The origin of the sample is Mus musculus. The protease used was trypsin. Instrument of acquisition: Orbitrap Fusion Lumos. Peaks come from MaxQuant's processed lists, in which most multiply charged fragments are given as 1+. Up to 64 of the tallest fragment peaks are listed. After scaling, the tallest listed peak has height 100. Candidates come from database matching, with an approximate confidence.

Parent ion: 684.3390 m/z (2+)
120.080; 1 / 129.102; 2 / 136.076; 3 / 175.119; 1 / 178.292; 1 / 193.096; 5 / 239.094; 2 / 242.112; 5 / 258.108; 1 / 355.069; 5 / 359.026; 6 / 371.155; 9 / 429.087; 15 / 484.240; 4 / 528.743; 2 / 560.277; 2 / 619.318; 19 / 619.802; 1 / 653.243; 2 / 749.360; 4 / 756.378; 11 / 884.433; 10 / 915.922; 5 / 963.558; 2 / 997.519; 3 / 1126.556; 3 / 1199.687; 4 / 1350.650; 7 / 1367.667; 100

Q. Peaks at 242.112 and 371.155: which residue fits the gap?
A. Observed difference: 129.043. Matching residue: glutamate (E). Residue mass: 129.043.

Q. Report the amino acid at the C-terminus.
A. Arginine, symbol R.

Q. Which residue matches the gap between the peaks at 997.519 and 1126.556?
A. The interval measures 129.037 and matches glutamate (E), residue mass 129.043.

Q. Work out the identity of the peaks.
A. 175.119 is y1, 619.318 is y5, 756.378 is y6, 884.433 is y7, 997.519 is y8, 1126.556 is y9, 242.112 is b2, 371.155 is b3, 484.240 is b4, 749.360 is b6, 1367.667 is p, 120.080 is imm(F)

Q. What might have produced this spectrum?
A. (+42.01)-AQELQHPEFAR (very high, 99%)

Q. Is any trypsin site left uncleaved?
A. No missed cleavages.

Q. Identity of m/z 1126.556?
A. The peak at m/z 1126.556 comes from y9, that is, the last 9 residues (ELQHPEFAR), charge 1+.